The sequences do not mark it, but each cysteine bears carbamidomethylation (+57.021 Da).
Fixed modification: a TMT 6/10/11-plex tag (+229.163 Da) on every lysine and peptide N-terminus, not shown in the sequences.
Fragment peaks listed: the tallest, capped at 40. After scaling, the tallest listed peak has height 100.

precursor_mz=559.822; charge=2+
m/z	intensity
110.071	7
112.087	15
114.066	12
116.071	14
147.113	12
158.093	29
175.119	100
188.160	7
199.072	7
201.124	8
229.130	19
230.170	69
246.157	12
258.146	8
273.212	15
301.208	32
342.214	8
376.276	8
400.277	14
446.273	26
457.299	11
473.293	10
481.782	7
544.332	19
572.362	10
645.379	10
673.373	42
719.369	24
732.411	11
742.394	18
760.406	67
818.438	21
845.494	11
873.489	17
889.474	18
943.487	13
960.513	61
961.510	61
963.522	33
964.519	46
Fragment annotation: 175.119 y1, 246.157 y2, 446.273 y4, 719.369 y7, 818.438 y8, 301.208 b1, 400.277 b2, 457.299 b3, 544.332 b4, 673.373 b5, 760.406 b6, 873.489 b7, 158.093 y1-NH3, 229.130 y2-NH3, 342.214 y3-NH3, 742.394 b6-H2O, 273.212 a1, 645.379 a5, 732.411 a6, 845.494 a7, 201.124 internal SL, 112.087 R-NH3 immonium, 230.170 intact tag
Ranked matches:
1. AVGSQ[+0.9840]SLAR | confident, 99%
Monoisotopic mass: 1117.6294 Da; Share of listed intensity explained: 64%; Bonds covered: 8 of 8; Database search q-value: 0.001; Species: Drosophila melanogaster

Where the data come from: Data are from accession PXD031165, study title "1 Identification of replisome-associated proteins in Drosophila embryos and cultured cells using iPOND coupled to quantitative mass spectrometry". Sample from Drosophila melanogaster. Digestion enzyme: trypsin. Fragmentation | HCD.